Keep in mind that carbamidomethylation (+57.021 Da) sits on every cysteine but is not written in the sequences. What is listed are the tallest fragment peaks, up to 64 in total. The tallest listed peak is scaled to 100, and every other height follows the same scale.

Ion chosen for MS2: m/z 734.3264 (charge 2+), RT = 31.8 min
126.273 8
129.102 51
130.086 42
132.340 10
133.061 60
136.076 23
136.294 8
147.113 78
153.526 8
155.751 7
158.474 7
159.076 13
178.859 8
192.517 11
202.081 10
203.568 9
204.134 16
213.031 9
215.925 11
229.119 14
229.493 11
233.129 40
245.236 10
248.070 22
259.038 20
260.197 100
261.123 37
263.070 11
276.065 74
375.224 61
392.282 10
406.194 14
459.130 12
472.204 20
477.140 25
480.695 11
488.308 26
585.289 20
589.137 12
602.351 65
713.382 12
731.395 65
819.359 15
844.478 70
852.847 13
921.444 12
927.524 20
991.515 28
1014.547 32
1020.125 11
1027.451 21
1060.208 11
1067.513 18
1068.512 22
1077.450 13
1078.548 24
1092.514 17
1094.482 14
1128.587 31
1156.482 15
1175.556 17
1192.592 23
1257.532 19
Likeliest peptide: DCNSM(ox)LENIDIK
Certainty: confident, 99%
Chemical formula: C58H98N16O24S2
Theoretical neutral mass: 1466.6381 Da
Backbone bonds with an ion: 10 of 11
Protein's organism: Flavobacterium johnsoniae
Measured neutral mass: 1466.638 Da
Stretches of unproven order: D1-C2
Interpreted peaks:
- y(1)-H2O, 129.102
- y(1)-NH3, 130.086
- y(1), 147.113
- int NS, 202.081
- int ID, 229.119
- a(2), 248.070
- y(2), 260.197
- b(2), 276.065
- y(3), 375.224
- b(4)-H2O, 459.130
- int ENID, 472.204
- b(4), 477.140
- y(4), 488.308
- y(5), 602.351
- y(6)-H2O, 713.382
- y(6), 731.395
- y(7), 844.478
- y(8), 991.515
- y(9)-CH4SO, 1014.547
- y(9), 1078.548
- y(10)-CH4SO, 1128.587
- y(10)-NH3, 1175.556
- y(10), 1192.592

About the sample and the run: Biological source: Flavobacterium johnsoniae UW101. The sample: strain: UW101; extract: SDS-PAGE gel bands, trypsin digest. Proteolysis was carried out with trypsin. The instrument used was Orbitrap Fusion Lumos.